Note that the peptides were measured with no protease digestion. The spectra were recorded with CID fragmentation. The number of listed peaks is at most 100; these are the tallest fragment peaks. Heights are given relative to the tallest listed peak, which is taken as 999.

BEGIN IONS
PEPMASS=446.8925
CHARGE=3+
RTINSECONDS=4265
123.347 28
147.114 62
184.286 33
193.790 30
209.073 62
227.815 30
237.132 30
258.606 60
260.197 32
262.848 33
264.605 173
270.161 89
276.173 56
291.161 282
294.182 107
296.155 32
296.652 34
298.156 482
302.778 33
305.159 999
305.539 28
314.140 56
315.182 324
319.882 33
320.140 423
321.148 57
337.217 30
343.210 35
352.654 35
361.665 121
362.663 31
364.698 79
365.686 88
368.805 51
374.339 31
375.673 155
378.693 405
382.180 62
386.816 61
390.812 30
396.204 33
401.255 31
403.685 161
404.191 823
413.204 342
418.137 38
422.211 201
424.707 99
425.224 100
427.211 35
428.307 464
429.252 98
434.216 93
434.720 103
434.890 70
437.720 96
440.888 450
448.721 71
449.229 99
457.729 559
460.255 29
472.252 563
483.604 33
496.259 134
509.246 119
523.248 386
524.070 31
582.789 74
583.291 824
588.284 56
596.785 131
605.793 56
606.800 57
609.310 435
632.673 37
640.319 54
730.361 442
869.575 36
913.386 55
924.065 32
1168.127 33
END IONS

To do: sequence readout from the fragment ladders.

The precursor is at m/z 446.8925, its charge is 3+, and its neutral mass is 1337.656 Da.

Reading from the C-terminal end, the y series starts at water plus a proton (19.018):
y1 147.114: +128.096 = K
y2 294.182: +147.068 = F
y3 425.224: +131.042 = M
y4 496.259: +71.035 = A
y5 583.291: +87.032 = S
y6 730.361: +147.070 = F
Delta (MH+ - last y): 608.30 = a gap, left open

Beginning at a proton (1.007), read the b ions from the N-terminus:
b ion 343.210: +342.203 = a gap, left open
b ion 472.252: +129.042 = E
b ion 609.310: +137.058 = H

That gives <gap 342.203>EHFSAMFK; these steps do not settle the rest.

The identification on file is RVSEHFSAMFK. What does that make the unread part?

342.203: RVS, 342.202 by calculation
Total: 1337.655 Da calculated, 1337.656 Da from the precursor.

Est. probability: 99%
Ions assigned:
- y1, 147.114
- y2-H2O, 276.173
- y2, 294.182
- b5-H2O(2+), 296.155
- b5(2+), 305.159
- b3, 343.210
- y6(2+), 365.686
- b6(2+), 378.693
- b7-H2O(2+), 413.204
- b7(2+), 422.211
- y3, 425.224
- y7(2+), 434.216
- y7(2+) iso1, 434.720
- precursor-H2O(3+), 440.888
- b8-H2O(2+), 448.721
- b8(2+), 457.729
- b4, 472.252
- y4, 496.259
- b9(2+), 523.248
- y10-H2O(2+), 582.789
- y5, 583.291
- b10(2+), 596.785
- b5, 609.310
- y6, 730.361